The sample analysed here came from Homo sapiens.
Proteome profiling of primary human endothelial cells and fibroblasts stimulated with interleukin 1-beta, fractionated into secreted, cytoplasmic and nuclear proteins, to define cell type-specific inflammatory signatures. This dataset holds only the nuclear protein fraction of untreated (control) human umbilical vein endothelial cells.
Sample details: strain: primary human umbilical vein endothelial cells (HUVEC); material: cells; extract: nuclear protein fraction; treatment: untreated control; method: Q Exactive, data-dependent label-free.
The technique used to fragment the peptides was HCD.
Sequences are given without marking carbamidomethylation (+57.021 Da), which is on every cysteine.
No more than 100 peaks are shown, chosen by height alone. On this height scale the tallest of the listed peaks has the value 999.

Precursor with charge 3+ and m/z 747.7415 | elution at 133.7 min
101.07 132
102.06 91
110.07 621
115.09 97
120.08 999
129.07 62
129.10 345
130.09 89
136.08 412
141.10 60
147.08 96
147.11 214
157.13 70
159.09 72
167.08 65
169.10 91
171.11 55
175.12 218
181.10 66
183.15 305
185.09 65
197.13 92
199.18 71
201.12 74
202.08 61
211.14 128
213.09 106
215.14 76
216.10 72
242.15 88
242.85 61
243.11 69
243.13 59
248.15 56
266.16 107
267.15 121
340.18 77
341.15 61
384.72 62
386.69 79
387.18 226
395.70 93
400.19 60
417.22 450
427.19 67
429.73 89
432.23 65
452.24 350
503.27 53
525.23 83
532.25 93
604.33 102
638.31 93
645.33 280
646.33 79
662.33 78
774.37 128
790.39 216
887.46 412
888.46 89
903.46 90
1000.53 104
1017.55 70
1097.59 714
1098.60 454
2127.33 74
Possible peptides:
* HKPSPDQIIQPLLELDQNR, 99%
PTMs: none | Formula: C98H161N29O31 | Share of listed intensity explained: 62% | Protein: ELKS/Rab6-interacting/CAST family member 1 (ERC1, Q8IUD2) | Precursor neutral mass: 2240.203 Da | Residues whose order the peaks leave open: H1-K2, P3-D6, I9-Q10, Q17-N18
Identified fragments:
| m/z | ion |
|---|---|
| 175.12 | y1 |
| 417.22 | y3 |
| 532.25 | y4 |
| 645.33 | y5 |
| 774.37 | y6 |
| 887.46 | y7 |
| 1000.53 | y8 |
| 1097.59 | y9 |
| 266.16 | b2 |
| 662.33 | b6 |
| 790.39 | b7 |
| 395.70 | b7++ |
| 903.46 | b8 |
| 452.24 | b8++ |
| 400.19 | y3-NH3 |
| 604.33 | y10-H2O++ |
| 248.15 | b2-H2O |
| 432.23 | b4-H2O |
| 386.69 | b7-H2O++ |
| 387.18 | b7-NH3++ |
| 167.08 | internal PS-H2O |
| 183.15 | internal PL-CO |
| 185.09 | internal PS |
| 211.14 | internal PL |
| 213.09 | internal PD |
| 242.15 | internal QI |
| 243.11 | internal QN |
| 341.15 | internal PDQ |
| 525.23 | internal PSPDQ |
| 638.31 | internal PSPDQI |
| 101.07 | imm Q |
| 102.06 | imm E |
| 110.07 | imm H |
| 646.33 | y5 M+1 |
| 888.46 | y7 M+1 |
| 1098.60 | y9 M+1 |